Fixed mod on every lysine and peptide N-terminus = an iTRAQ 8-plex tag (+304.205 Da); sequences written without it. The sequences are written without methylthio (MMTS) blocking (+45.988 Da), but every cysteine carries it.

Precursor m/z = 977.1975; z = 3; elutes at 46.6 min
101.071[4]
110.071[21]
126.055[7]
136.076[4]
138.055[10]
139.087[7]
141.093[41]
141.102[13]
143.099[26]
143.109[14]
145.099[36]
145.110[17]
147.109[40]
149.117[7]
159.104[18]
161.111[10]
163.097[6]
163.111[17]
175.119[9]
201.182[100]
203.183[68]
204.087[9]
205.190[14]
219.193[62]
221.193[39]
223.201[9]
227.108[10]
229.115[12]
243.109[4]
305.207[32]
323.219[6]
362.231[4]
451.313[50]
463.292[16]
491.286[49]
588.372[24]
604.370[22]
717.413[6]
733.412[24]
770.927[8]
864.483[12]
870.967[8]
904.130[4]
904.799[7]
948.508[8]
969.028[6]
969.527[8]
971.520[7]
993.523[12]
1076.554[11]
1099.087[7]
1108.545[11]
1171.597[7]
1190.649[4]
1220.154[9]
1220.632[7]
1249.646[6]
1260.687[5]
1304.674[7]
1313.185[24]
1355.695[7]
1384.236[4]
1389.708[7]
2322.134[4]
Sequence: WLETNQLAEKDEFEHK (high)
Mass error: -1.5 ppm | Intensity explained: 32% | Cleavages seen: 14 of 15 | Neutral mass: 2928.571 Da | Order not fixed by the main ion series: T4-N5
What each peak is: [(451.31, "y_1"), (588.37, "y_2"), (717.41, "y_3"), (864.48, "y_4"), (993.52, "y_5"), (1108.55, "y_6"), (770.93, "y_7++"), (870.97, "y_9++"), (1099.09, "y_13++"), (1220.15, "y_15++"), (491.29, "b_1"), (604.37, "b_2"), (733.41, "b_3"), (948.51, "b_5"), (1076.55, "b_6"), (1260.69, "b_8"), (1389.71, "b_9"), (969.03, "b_11++"), (1171.60, "b_14++"), (463.29, "a_1"), (971.52, "precursor-NH3+++"), (101.07, "imm(Q)"), (110.07, "imm(H)"), (969.53, "b_11++ isotope")]

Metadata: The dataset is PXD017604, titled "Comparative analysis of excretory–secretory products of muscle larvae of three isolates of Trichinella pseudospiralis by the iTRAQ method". The material is from Trichinella pseudospiralis. Digestion protease: trypsin. Source instrument: Q Exactive.